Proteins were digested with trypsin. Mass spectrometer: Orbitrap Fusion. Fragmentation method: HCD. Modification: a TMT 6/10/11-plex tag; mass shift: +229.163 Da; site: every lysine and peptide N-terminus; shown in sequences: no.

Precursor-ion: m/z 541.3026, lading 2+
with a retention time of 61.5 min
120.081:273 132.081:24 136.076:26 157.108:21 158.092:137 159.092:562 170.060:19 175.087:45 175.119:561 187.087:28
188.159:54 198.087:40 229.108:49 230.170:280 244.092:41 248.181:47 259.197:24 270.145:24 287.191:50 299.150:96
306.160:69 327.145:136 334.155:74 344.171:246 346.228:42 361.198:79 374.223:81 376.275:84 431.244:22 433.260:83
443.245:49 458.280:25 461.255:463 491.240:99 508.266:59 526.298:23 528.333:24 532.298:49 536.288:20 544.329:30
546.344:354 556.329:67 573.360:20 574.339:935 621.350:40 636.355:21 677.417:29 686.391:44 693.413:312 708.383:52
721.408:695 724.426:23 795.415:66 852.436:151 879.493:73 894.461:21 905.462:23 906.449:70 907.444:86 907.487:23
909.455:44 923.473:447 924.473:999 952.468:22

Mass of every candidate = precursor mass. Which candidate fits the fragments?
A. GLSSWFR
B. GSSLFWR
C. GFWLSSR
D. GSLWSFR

GSSLFWR, choice B.

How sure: 0.99
Fragment annotation: 175.119 (y1), 361.198 (y2), 508.266 (y3), 621.350 (y4), 708.383 (y5), 795.415 (y6), 287.191 (b1), 374.223 (b2), 461.255 (b3), 574.339 (b4), 721.408 (b5), 907.487 (b6), 157.108 (y1-H2O), 158.092 (y1-NH3), 344.171 (y2-NH3), 491.240 (y3-NH3), 443.245 (b3-H2O), 556.329 (b4-H2O), 259.197 (a1), 346.228 (a2), 433.260 (a3), 546.344 (a4), 693.413 (a5), 879.493 (a6), 532.298 (precursor-H2O^2), 306.160 (internal FW-CO), 334.155 (internal FW), 120.081 (Imm-F), 159.092 (Imm-W), 230.170 (whole tag)